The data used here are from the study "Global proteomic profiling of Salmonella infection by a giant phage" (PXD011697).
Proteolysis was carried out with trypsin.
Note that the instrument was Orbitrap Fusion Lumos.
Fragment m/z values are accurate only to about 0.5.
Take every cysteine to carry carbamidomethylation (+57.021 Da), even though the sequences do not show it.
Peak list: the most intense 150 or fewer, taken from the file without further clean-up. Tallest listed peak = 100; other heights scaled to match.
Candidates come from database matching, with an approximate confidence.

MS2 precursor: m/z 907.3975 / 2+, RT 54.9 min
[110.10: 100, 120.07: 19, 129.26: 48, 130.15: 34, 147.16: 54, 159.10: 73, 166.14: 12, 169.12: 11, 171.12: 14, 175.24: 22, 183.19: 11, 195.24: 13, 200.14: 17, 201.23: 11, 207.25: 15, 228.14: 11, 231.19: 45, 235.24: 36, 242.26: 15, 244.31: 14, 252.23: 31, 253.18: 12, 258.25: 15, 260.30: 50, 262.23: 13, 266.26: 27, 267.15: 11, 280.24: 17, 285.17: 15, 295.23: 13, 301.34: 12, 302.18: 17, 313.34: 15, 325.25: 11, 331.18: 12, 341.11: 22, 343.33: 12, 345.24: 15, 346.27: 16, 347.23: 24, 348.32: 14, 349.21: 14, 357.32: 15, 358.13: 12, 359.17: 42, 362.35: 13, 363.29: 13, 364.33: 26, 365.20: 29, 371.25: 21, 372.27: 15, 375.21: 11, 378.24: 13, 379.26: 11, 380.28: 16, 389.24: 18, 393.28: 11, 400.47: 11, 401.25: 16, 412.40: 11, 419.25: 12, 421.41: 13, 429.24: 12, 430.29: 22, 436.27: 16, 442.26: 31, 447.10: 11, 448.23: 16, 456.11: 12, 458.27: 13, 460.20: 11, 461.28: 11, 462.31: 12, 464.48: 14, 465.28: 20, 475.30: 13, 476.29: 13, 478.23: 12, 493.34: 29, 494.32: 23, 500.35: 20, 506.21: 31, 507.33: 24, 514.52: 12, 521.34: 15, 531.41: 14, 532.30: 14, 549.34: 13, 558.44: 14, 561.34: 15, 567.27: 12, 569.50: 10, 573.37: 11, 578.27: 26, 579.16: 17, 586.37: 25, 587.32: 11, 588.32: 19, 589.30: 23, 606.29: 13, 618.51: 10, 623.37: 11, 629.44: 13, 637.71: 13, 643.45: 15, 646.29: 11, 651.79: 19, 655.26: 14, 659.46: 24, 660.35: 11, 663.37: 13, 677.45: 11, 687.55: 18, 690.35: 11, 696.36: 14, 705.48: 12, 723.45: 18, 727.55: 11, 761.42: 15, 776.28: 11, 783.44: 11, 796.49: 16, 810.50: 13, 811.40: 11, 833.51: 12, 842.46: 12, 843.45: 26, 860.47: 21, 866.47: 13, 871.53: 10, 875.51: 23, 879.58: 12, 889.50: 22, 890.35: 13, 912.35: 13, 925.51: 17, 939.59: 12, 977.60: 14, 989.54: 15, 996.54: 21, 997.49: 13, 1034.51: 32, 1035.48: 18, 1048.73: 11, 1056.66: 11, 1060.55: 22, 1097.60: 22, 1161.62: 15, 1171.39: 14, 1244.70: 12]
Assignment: DGWM[+15.9949]FTAEHTQSM[+15.9949]LK, 99%
Modified residues: oxidation on M4 and oxidation on M13
Formula: C78H116N20O26S2
Theoretical neutral mass: 1812.7811 Da
Precursor error: -0.4 ppm
Intensity explained: 21%
Precursor neutral mass: 1812.780 Da
Peak labels: 147.16 y1 | 260.30 y2 | 723.45 y6 | 860.47 y7 | 989.54 y8 | 1060.55 y9 | 1161.62 y10 | 359.17 b3 | 506.21 b4 | 129.26 y1-H2O | 242.26 y2-H2O | 341.11 b3-H2O | 331.18 a3 | 478.23 a4 | 110.10 imm(H) | 120.07 imm(F) | 159.10 imm(W)